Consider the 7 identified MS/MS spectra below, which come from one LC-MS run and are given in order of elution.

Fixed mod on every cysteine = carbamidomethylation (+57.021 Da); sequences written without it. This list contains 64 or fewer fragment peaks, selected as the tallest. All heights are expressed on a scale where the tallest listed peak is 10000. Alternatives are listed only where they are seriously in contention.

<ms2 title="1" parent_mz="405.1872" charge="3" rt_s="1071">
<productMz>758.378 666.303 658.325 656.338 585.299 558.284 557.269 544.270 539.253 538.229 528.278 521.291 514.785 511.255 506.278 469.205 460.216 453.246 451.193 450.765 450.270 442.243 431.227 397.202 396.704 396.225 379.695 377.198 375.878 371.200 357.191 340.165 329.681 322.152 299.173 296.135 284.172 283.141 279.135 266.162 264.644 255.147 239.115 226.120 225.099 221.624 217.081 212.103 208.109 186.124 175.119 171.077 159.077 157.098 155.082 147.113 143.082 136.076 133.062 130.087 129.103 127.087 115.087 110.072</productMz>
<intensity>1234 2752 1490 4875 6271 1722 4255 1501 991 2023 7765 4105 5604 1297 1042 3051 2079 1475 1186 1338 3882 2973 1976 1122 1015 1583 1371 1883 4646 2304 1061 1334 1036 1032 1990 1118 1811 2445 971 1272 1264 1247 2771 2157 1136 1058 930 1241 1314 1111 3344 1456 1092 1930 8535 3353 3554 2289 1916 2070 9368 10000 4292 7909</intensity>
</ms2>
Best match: HTTESTDASHK
Estimated probability: 99%
Other possibilities: -
Modifications: none
Elemental formula: C48H76N16O21
Protein's organism: Pogona vitticeps
Measured neutral mass: 1212.540 Da
Assigned peaks: 110.072 = imm H, 129.103 = y1-H2O, 130.087 = y1-NH3, 147.113 = y1, 221.624 = y4++, 239.115 = b2, 266.162 = y2-H2O, 279.135 = y5++, 284.172 = y2, 296.135 = internal ASH, 322.152 = b3-H2O, 340.165 = b3, 371.200 = y3, 442.243 = y4, 451.193 = b4-H2O, 469.205 = b4, 538.229 = b5-H2O, 539.253 = y5-H2O, 557.269 = y5, 658.325 = y6

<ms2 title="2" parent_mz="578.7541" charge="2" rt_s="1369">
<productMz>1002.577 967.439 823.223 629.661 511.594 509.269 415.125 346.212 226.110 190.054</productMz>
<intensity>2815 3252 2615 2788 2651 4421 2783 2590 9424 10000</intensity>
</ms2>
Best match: [Acetyl]-M[Oxidation]ESGGGAYGAAK
Estimated probability: 90%
Other possibilities: -
Modifications: acetylation on the N-terminus and oxidation on M1
Elemental formula: C47H73N13O19S
Protein's organism: Pogona vitticeps
Measured neutral mass: 1155.494 Da
Assigned peaks: 190.054 = b1, 346.212 = y4, 509.269 = y5, 967.439 = y11

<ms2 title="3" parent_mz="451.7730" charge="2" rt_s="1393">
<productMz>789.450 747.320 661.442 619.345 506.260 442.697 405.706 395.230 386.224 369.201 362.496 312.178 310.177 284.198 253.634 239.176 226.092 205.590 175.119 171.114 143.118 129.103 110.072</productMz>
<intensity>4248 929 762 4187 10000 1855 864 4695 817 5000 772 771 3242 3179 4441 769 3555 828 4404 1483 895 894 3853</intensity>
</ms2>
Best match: IGLIHGHR
Estimated probability: 99%
Other possibilities: -
Modifications: none
Elemental formula: C40H67N15O9
Measured neutral mass: 901.531 Da
Assigned peaks: 110.072 = imm H, 143.118 = a2, 171.114 = b2, 175.119 = y1, 253.634 = y4++, 284.198 = b3, 310.177 = y5++, 312.178 = y2, 369.201 = y3, 395.230 = y7++, 506.260 = y4, 619.345 = y5, 789.450 = y7

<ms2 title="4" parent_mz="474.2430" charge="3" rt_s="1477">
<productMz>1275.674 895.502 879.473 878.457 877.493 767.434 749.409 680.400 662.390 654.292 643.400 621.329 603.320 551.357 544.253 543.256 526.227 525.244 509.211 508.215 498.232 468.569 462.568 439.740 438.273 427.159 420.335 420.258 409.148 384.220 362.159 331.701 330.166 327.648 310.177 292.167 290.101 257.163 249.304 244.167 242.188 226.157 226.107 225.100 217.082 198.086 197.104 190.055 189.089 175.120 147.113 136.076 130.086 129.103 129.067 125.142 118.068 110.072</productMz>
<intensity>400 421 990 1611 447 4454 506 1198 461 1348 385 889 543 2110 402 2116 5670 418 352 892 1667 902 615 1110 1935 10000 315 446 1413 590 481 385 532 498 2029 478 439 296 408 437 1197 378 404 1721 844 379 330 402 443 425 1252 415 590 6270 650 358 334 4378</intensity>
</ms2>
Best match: HSSDVQSELKYK
Estimated probability: 99%
Other possibilities: -
Modifications: none
Elemental formula: C61H97N17O22
Protein's organism: Pogona vitticeps
Measured neutral mass: 1419.707 Da
Assigned peaks: 110.072 = imm H, 129.103 = y1-H2O, 130.086 = y1-NH3, 136.076 = imm Y, 147.113 = y1, 189.089 = internal SE-CO, 197.104 = a2, 217.082 = internal SE, 225.100 = b2, 242.188 = internal LK, 290.101 = internal SSD, 292.167 = y2-H2O, 310.177 = y2, 327.648 = b6++, 330.166 = internal SEL, 331.701 = y5-H2O++, 362.159 = b7-H2O++, 384.220 = y6++, 409.148 = b4-H2O, 427.159 = b4, 438.273 = y3, 439.740 = y7-NH3++, 468.569 = precursor-NH3+++, 498.232 = a5, 508.215 = b5-H2O, 526.227 = b5, 551.357 = y4, 654.292 = b6, 662.390 = y5-H2O, 680.400 = y5, 767.434 = y6, 878.457 = y7-NH3

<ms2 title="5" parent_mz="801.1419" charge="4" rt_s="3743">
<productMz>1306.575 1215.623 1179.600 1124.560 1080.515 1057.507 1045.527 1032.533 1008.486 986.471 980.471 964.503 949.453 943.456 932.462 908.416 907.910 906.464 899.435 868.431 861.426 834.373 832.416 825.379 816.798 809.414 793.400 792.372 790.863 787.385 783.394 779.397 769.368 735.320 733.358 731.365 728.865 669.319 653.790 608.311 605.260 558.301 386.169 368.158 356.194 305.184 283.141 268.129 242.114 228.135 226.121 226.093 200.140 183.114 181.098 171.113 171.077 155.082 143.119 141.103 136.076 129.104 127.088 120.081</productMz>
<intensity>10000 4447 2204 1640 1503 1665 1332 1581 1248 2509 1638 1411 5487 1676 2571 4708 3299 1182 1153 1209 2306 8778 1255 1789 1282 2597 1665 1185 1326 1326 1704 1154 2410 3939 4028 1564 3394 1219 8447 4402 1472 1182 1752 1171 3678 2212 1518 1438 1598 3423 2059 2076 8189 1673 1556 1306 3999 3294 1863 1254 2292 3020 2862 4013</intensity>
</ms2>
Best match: NLQPDTQYKVTVFPTYPEGDGGRMSDTGK
Estimated probability: 90%
Other possibilities: -
Modifications: none
Elemental formula: C139H213N37O48S
Protein's organism: Pogona vitticeps
Measured neutral mass: 3200.538 Da
Assigned peaks: 120.081 = imm F, 129.104 = y1-H2O, 136.076 = imm Y, 200.140 = a2, 226.121 = internal QP, 228.135 = b2, 305.184 = y3, 356.194 = b3, 605.260 = y12++, 653.790 = y13++, 669.319 = b6, 733.358 = internal PDTQYK, 735.320 = y14++, 825.379 = y16-H2O++, 834.373 = y16++, 907.910 = y17++, 908.416 = y9, 949.453 = y26+++, 1057.507 = y20++, 1306.575 = y13

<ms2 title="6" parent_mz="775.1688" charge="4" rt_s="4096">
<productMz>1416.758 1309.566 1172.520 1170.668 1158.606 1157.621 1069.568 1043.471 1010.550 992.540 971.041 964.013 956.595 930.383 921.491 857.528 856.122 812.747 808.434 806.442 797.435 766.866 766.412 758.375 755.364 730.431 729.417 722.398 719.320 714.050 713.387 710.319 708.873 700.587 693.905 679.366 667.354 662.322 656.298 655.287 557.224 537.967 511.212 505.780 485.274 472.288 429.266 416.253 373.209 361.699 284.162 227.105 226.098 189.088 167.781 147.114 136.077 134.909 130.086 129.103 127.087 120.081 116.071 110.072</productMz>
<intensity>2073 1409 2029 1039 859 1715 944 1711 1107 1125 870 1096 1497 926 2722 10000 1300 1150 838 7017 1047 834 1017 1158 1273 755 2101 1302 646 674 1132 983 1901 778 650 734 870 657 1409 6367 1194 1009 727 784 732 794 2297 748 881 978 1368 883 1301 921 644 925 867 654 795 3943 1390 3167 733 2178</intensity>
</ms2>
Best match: STLAVKEPPSFVTEPESQDVVPGSTVRLK
Estimated probability: 90%
Other possibilities: -
Modifications: none
Elemental formula: C137H225N35O46
Protein's organism: Pogona vitticeps
Measured neutral mass: 3096.646 Da
Assigned peaks: 120.081 = imm F, 129.103 = y1-H2O, 130.086 = y1-NH3, 147.114 = y1, 189.088 = b2, 227.105 = internal EP, 284.162 = b3-H2O, 373.209 = b4, 429.266 = y8++, 505.780 = b10++, 537.967 = y15+++, 557.224 = internal PESQD, 679.366 = b13++, 729.417 = b7, 797.435 = y15-H2O++, 806.442 = y15++, 857.528 = y8, 921.491 = y17++, 956.595 = y9, 992.540 = b10-H2O, 1010.550 = b10, 1157.621 = b11, 1170.668 = y11

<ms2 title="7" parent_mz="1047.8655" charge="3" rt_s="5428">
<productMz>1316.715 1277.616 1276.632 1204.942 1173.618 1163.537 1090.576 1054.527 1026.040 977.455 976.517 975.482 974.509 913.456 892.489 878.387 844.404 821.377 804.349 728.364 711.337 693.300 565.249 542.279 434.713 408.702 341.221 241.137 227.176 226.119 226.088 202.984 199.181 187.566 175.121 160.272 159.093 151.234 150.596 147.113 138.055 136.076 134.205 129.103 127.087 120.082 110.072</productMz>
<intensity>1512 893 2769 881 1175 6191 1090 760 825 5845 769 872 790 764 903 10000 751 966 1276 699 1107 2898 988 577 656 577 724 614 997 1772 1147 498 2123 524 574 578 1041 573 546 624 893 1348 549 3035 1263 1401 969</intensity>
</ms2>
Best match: LLNSNDAFVLKTPSTTYLWVGQGASDSEK
Estimated probability: 90%
Other possibilities: -
Modifications: none
Elemental formula: C140H217N35O47
Protein's organism: Pogona vitticeps
Measured neutral mass: 3140.575 Da
Assigned peaks: 120.082 = imm F, 129.103 = y1-H2O, 136.076 = imm Y, 147.113 = y1, 159.093 = imm W, 199.181 = a2, 227.176 = b2, 341.221 = b3, 565.249 = y5, 693.300 = y7, 711.337 = b7-NH3, 728.364 = b7, 804.349 = y8-NH3, 821.377 = y8, 878.387 = y9, 974.509 = b9, 977.455 = y10, 1163.537 = y11, 1276.632 = y12, 1316.715 = b12

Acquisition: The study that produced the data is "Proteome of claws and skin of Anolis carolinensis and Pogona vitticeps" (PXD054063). The study's record names Anolis carolinensis and Pogona vitticeps. Tissue lysed in urea/thiourea/CHAPSO/DTT at 70 °C, homogenized, reduced, alkylated, SP3 bead cleanup, trypsin/LysC digestion, SPE; nano-LC Ultimate 3000 with Orbitrap Exploris 480 and FAIMS. Conditions of this sample: material: back skin. Digest: trypsin. Run on Orbitrap Exploris 480, fragmented with HCD.